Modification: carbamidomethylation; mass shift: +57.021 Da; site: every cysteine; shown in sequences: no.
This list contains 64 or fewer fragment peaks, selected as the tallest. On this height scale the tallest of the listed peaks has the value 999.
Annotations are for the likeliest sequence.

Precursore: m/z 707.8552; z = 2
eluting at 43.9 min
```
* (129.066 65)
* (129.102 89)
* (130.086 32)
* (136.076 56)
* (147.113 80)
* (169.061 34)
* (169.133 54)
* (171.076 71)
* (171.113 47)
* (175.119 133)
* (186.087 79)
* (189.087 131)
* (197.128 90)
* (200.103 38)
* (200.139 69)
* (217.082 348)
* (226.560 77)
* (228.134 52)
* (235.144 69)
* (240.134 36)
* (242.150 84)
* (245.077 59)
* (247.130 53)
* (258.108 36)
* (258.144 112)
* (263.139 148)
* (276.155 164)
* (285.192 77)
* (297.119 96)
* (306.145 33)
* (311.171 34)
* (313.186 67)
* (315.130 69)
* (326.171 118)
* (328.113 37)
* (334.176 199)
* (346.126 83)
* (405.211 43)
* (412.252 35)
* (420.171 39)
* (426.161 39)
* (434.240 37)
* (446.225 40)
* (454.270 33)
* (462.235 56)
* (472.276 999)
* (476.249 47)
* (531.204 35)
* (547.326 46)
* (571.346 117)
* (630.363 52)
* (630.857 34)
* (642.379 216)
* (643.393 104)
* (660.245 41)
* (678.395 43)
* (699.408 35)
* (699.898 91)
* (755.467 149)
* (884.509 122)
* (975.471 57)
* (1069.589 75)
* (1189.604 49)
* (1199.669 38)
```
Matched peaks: {"129.102": "y1-H2O", "130.086": "y1-NH3", "147.113": "y1", "169.133": "VP-CO internal", "171.113": "AV internal", "186.087": "GQ internal", "189.087": "a2", "197.128": "VP internal", "217.082": "b2", "245.077": "DE internal", "258.108": "QE internal", "258.144": "y2-H2O", "276.155": "y2", "297.119": "EGQ-H2O internal", "315.130": "EGQ internal", "326.171": "PVE internal", "328.113": "b3-H2O", "346.126": "b3", "454.270": "y4-H2O", "472.276": "y4", "531.204": "b5", "571.346": "y5", "642.379": "y6", "660.245": "b6", "755.467": "y7", "884.509": "y8", "1069.589": "y10"}
Best candidate: TDEGQEIAVPVEK (99%)
PTMs: none | Matched intensity: 61% | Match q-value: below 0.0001 | Protein: Ribonuclease R (rnr, H9UB40) | Residues: 85-97 | Protein's organism: Fervidobacterium pennivorans

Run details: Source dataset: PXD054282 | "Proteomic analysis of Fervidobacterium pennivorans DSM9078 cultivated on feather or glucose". The specimen is from Fervidobacterium pennivorans DSM 9078. Recorded for this sample: strain: DSM 9078; genome: CP003260. The sample was digested using trypsin. Acquisition was done on Orbitrap Exploris 480.